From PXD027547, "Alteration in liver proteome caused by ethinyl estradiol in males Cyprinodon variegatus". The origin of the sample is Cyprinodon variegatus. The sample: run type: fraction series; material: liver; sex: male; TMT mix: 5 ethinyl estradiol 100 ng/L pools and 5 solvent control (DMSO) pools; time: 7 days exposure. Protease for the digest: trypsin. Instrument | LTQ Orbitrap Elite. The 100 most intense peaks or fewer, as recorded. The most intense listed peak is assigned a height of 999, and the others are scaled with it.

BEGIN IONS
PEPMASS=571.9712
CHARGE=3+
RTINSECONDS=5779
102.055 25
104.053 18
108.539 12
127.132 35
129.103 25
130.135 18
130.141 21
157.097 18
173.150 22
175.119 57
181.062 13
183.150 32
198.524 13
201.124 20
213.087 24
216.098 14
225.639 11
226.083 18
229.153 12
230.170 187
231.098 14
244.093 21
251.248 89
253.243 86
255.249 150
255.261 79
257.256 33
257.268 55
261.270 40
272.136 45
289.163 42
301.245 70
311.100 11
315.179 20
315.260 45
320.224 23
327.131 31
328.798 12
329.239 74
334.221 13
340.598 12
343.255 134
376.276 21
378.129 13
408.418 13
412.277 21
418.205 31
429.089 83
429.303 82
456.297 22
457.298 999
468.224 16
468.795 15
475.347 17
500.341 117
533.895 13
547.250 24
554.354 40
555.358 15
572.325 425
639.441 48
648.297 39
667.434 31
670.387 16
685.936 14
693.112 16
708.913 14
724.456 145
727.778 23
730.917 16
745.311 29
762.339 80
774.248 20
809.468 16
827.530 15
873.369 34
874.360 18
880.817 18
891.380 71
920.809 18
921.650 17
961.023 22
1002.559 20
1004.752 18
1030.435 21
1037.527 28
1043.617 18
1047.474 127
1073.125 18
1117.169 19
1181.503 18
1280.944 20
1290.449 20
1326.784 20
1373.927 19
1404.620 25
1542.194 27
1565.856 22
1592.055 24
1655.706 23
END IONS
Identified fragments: y1 at 175.12, y2 at 289.16, y3 at 418.21, y4 at 547.25, y5 at 648.30, y6 at 762.34, y7 at 891.38, y9 at 1047.47, b1 at 343.26, b2 at 457.30, b3 at 554.35, b4 at 667.43, b5 at 724.46, y2-NH3 at 272.14, y6-NH3 at 745.31, y7-H2O at 873.37, y7-NH3 at 874.36, a1 at 315.26, a2 at 429.30, a4 at 639.44, GV-CO internal at 129.10, GV internal at 157.10, TE-H2O internal at 213.09, NT internal at 216.10, EN-H2O internal at 226.08, TE internal at 231.10, EN internal at 244.09, immonium E at 102.06, cleaved tag at 230.17, reporter ion at 127.13, reporter ion at 130.14, reporter ion at 130.14, b3+i at 555.36
Plausible peptides:
#1 [+229.1629]-LNPIGVENTEENR (high, 99%)
Precursor mass error: +1.3 ppm
Matched intensity: 52%
Bonds covered: 12 of 12
Protein match: Fructose-bisphosphate aldolase (A0A3Q2CGC9)
Species: Cyprinodon variegatus
Precursor neutral mass: 1712.892 Da